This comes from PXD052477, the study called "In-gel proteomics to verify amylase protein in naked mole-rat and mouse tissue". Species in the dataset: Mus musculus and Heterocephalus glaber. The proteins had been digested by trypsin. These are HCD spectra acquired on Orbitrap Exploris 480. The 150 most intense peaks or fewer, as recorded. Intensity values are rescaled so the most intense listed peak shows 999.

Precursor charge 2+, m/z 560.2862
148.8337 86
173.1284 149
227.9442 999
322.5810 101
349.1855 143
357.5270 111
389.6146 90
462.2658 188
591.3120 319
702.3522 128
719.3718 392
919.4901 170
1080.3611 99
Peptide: EASLQELSSR, 0.99
Formula: C45H78N14O19 | Matched intensity: 45% | Bonds covered: 5 of 9 | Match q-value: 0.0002 | Taxon: Heterocephalus glaber | Precursor neutral mass: 1118.558 Da | Order not shown by the fragments: E1-A2, S3-L4, S8-R10
Explained peaks: y3 349.1855 | y4 462.2658 | y5 591.3120 | y6-NH3 702.3522 | y6 719.3718 | y8 919.4901